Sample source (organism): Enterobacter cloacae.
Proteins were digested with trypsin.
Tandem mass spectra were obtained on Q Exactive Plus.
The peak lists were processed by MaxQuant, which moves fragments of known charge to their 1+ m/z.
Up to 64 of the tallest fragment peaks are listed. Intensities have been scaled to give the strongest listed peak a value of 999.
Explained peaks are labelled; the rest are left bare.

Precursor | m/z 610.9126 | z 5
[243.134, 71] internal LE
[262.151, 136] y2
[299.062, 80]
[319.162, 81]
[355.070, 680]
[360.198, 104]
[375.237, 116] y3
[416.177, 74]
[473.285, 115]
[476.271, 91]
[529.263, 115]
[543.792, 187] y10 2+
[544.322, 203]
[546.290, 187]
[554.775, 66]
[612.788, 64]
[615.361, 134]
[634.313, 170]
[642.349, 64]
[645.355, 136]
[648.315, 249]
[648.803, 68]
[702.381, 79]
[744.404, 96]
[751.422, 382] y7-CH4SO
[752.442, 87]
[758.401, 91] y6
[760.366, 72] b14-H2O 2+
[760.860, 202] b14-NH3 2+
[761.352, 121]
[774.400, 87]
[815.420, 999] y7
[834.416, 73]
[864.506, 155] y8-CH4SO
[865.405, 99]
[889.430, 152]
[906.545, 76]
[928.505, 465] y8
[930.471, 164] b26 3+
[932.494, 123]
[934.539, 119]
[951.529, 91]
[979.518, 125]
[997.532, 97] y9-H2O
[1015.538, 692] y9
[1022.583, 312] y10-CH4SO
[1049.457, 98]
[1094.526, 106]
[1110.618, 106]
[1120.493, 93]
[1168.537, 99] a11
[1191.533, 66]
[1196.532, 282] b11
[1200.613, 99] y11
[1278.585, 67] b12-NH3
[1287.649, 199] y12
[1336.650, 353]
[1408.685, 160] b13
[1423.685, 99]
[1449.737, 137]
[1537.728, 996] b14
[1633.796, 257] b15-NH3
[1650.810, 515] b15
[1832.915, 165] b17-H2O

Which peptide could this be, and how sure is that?
* NSLDGVSDRDHVLELLSNASIGM[+15.9949]VHLSR (98%)

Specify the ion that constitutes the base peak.
The signal at m/z 815.420 corresponds to y7, namely the last 7 residues (GMVHLSR), charge 1+.

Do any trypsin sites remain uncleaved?
1 in total, after R9.